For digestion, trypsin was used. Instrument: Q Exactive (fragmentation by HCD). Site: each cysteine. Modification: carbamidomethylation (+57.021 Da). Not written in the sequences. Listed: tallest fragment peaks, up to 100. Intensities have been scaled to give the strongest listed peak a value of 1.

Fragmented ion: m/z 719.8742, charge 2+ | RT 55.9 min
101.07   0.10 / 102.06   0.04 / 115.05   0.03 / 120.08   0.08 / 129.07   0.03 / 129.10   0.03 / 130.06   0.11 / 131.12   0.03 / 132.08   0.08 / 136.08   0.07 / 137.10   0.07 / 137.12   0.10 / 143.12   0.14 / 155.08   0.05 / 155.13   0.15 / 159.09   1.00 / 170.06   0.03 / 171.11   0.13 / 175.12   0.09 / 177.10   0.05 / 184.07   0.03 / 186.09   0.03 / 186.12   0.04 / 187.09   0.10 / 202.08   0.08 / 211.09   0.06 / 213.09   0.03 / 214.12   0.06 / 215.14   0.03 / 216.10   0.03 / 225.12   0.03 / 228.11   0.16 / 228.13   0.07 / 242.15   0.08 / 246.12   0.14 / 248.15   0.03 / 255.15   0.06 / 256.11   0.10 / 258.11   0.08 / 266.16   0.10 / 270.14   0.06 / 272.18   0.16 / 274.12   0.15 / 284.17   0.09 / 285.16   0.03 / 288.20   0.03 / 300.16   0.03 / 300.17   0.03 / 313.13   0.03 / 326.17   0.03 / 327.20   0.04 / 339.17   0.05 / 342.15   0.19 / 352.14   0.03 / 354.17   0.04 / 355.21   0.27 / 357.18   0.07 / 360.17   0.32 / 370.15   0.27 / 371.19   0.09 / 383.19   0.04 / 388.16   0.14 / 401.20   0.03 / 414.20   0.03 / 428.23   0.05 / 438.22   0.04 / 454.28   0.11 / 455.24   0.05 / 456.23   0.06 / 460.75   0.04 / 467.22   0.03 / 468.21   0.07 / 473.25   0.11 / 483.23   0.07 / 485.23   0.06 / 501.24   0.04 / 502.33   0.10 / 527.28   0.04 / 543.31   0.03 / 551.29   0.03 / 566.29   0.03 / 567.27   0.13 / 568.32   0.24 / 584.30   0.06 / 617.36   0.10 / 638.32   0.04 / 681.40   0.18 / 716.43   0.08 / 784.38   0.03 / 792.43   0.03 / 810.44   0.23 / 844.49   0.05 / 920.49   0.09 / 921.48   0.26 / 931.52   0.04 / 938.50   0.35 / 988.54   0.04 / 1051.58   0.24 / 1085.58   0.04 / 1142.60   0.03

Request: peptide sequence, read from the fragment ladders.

The precursor has m/z 719.8742 and charge 2+, which gives a neutral mass of 1437.734 Da.

y series from the C-terminal end, starting value H2O + H+ (19.018):
y1 155.13: +136.11 = K(+8.01)
y2 284.17: +129.04 = E
y3 355.21: +71.04 = A
y4 454.28: +99.07 = V
y5 568.32: +114.04 = N
y6 681.40: +113.08 = L/I
y7 810.44: +129.04 = E
y8 938.50: +128.06 = Q
y9 1051.58: +113.08 = L/I
Taking the last y ion from MH+ leaves 387.16 = a stretch that the mass alone does not identify

Beginning at a proton (1.007), read the b ions from the N-terminus:
b? 115.05: +114.04 = a mass that would fit N, or G + G
b? 202.08: +87.03 = S
b? 388.16: +186.08 = W
b? 501.24: +113.08 = L/I

Sequence with mass gaps: <114.04>SWLQELNVAEK(+8). Mass does not tell L from I, so L stands for either.

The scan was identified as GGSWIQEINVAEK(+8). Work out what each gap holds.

114.04: GG, 114.043 by calculation
Total: 1437.734 Da calculated, 1437.734 Da from the precursor.

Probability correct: 99%
Interpreted peaks: {"101.07": "immonium Q", "102.06": "immonium E", "115.05": "b2+", "137.12": "y1-H2O+", "143.12": "internal-VA-CO", "155.13": "y1+", "159.09": "immonium W", "171.11": "internal-VA", "184.07": "b3-H2O+", "186.12": "internal-NV-CO", "202.08": "b3+", "214.12": "internal-NV", "228.13": "internal-IN", "242.15": "internal-IQ", "246.12": "internal-SW-CO", "256.11": "internal-SW-H2O", "258.11": "internal-QE", "266.16": "y2-H2O+", "274.12": "internal-SW", "284.17": "y2+", "285.16": "internal-NVA", "327.20": "internal-INV", "339.17": "internal-EIN-H2O", "355.21": "y3+", "357.18": "internal-EIN", "360.17": "a4+", "370.15": "b4-H2O+", "371.19": "internal-IQE", "388.16": "b4+", "414.20": "internal-NVAE", "428.23": "internal-WIQ", "454.28": "y4+", "460.75": "y8-H2O++", "473.25": "a5+", "483.23": "b5-H2O+", "485.23": "internal-QEIN", "501.24": "b5+", "551.29": "y5-NH3+", "568.32": "y5+", "681.40": "y6+", "792.43": "y7-H2O+", "810.44": "y7+", "920.49": "y8-H2O+", "921.48": "y8-NH3+", "938.50": "y8+", "1051.58": "y9+"}